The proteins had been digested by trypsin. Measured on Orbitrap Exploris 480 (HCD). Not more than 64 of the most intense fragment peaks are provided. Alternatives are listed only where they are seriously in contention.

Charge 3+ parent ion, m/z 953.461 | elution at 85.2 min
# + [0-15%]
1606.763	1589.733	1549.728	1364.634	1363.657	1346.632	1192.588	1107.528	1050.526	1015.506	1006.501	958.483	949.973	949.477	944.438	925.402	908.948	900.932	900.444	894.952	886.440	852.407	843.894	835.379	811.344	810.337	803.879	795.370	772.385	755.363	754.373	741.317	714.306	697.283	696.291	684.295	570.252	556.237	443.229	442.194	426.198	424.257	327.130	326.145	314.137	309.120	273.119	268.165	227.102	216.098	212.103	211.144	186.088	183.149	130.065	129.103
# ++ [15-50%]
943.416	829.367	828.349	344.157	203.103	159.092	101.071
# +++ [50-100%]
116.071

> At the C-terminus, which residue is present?
The residue is proline (P).

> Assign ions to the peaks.
116.071 y1 +P, 203.103 y2 +S, 829.367 y8, 943.416 y9 +N, 216.098 b2 +QS, 344.157 b3 +Q, 443.229 b4 +V, 772.385 b7 +SEL, 1192.588 b10 +KYE, 1363.657 b12 +GN, 1549.728 b13 +W, 1606.763 b14 +G, 803.879 b14++, 852.407 b15++ +P, 908.948 b16++ +L, 958.483 b17++ +V, 1015.506 b18++ +N, 714.306 y7-H2O, 925.402 y9-H2O, 326.145 b3-H2O, 327.130 b3-NH3, 426.198 b4-NH3, 754.373 b7-H2O, 755.363 b7-NH3, 1346.632 b12-NH3, 1589.733 b14-NH3, 795.370 b14-NH3++, 843.894 b15-NH3++, 900.444 b16-NH3++, 949.477 b17-H2O++, 949.973 b17-NH3++, 1006.501 b18-H2O++, 101.071 a1, 183.149 internal PL-CO, 186.088 internal QG, 211.144 internal PL, 212.103 internal NP, 227.102 internal PE, 268.165 internal GPL, 273.119 internal QGS, 314.137 internal PES, 424.257 internal PLVN, 442.194 internal PESQ, 570.252 internal PESQQ, 159.092 immonium W

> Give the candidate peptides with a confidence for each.
QSQVSELKYEGNWGPLVNPESQQGSP - 99%

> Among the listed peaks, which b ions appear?
b2, b3, b4, b7, b10, b12, b13, b14, b15, b16, b17 and b18.

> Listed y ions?
y1, y2, y8 and y9.

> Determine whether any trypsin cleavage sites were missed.
No cut occurred after K8, so the count is 1.